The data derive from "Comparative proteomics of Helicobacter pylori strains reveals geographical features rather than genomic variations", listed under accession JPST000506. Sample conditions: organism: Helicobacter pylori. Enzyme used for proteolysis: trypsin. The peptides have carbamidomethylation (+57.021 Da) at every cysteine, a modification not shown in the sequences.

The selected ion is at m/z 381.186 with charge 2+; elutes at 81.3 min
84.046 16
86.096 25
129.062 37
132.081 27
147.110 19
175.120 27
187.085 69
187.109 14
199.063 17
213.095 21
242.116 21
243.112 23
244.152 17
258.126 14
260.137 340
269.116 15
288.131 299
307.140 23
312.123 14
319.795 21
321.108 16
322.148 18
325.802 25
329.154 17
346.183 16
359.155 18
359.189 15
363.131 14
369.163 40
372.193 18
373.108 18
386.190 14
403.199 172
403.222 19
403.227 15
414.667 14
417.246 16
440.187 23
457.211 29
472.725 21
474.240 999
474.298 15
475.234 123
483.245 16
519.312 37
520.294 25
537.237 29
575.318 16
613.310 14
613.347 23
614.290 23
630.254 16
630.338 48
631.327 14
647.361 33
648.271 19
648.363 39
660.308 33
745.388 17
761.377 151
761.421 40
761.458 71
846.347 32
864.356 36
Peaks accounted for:
* 175.120 = y1
* 260.137 = a2
* 288.131 = b2
* 322.148 = y6-NH3(2+)
* 329.154 = y3-NH3
* 346.183 = y3
* 403.199 = y4
* 457.211 = y5-NH3
* 474.240 = y5
Interpretation: TWAGGNR, 0.80
Measured neutral mass: 760.357 Da